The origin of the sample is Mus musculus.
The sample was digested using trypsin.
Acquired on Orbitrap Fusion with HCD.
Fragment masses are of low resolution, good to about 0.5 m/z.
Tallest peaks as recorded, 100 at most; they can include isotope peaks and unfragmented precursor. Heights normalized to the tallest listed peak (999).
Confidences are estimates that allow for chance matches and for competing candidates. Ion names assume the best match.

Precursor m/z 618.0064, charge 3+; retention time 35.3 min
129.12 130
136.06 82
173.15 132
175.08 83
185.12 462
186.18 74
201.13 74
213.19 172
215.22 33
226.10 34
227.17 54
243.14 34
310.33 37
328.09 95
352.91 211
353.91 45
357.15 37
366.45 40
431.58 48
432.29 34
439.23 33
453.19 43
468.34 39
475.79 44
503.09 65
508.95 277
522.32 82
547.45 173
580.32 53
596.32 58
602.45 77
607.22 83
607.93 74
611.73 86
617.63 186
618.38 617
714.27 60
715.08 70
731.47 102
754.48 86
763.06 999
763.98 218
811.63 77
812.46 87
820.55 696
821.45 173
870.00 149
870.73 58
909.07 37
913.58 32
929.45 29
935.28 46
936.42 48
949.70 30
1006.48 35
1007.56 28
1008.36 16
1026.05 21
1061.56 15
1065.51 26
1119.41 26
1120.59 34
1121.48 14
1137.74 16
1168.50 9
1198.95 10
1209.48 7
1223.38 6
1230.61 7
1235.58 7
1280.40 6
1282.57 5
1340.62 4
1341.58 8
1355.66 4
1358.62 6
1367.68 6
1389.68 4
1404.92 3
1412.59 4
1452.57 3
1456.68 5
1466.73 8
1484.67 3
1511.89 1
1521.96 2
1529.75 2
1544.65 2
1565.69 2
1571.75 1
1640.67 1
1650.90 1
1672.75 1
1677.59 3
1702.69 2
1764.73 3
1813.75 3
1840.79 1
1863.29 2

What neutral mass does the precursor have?
1850.997 Da = 3 × (m/z − 1.00728).

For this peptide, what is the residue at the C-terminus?
Arginine, symbol R.

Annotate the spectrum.
y1 = 175.08, y4 = 602.45, y5 = 731.47, y5^2 = 366.45, y7 = 929.45, y9^2 = 607.22, y12^2 = 763.06, y12^3 = 508.95, y13^2 = 820.55, y13^3 = 547.45, y14^2 = 870.00, b2 = 213.19, b3 = 328.09, y13-H2O^2 = 811.63, b3-H2O = 310.33, a2 = 185.12

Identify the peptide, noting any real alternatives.
1. LVDPVDRKPTEIQWR (0.99)

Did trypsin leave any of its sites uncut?
The sequence shows 1: after R7.

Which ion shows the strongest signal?
The ion y12^2 accounts for m/z 763.06: the last 12 residues (PVDRKPTEIQWR), charge 2+.

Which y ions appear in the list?
y1, y4, y5, y7, y9, y12, y13 and y14.

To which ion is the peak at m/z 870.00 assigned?
Identity of m/z 870.00: y14^2 - the last 14 residues (VDPVDRKPTEIQWR), charge 2+.